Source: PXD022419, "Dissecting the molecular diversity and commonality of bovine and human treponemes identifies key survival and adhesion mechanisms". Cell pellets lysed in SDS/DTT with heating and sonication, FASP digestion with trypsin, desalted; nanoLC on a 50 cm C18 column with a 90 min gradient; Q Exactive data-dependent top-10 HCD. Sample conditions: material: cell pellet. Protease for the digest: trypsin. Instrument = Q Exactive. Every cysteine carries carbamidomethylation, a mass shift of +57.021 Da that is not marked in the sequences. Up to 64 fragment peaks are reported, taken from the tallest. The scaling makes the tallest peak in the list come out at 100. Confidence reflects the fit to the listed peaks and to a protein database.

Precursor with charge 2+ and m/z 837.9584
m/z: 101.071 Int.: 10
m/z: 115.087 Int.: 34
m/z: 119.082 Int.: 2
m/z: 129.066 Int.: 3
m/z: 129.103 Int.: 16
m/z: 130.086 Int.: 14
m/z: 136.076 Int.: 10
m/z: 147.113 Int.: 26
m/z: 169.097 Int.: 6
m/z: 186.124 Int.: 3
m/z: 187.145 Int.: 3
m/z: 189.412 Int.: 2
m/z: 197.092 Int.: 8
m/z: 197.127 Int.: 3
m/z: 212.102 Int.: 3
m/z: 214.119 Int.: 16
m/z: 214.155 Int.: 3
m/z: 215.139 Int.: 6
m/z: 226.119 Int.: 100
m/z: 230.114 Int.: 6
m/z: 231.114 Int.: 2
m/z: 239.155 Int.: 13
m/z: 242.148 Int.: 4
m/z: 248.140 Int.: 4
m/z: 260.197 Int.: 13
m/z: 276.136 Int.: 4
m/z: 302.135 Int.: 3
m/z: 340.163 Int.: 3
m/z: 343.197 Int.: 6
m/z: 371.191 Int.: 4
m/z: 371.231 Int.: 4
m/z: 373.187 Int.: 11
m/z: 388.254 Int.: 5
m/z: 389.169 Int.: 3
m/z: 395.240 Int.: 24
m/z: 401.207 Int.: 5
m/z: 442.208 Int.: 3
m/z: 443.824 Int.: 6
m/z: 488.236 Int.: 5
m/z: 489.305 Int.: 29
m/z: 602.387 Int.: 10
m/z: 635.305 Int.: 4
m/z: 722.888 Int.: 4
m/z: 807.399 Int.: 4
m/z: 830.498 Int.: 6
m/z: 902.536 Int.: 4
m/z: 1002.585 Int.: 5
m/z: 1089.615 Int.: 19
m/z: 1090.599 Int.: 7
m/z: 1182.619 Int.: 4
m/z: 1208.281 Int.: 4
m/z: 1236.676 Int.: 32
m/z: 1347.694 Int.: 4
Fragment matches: 147.11 is y(1) +K | 260.20 is y(2) +L | 388.25 is y(3) +Q | 489.31 is y(4) +T | 602.39 is y(5) +I | 830.50 is y(7) +EV | 1002.59 is y(9) +TA | 1089.62 is y(10) +S | 1236.68 is y(11) +F | 214.12 is b(2) +VN | 129.10 is y(1)-H2O | 130.09 is y(1)-NH3 | 371.23 is y(3)-NH3 | 722.89 is y(13)-NH3++ | 197.09 is b(2)-NH3 | 186.12 is a(2) | 302.14 is internal TAE | 340.16 is internal NPQ | 343.20 is internal ITQ | 373.19 is internal PQF | 389.17 is internal STAE | 101.07 is imm Q
Suggested sequence: VNPQFSTAEVITQLK
Certainty: 0.99
PTMs: none | Share of listed intensity explained: 46% | Bond coverage: 10 of 14 | Measured neutral mass: 1673.902 Da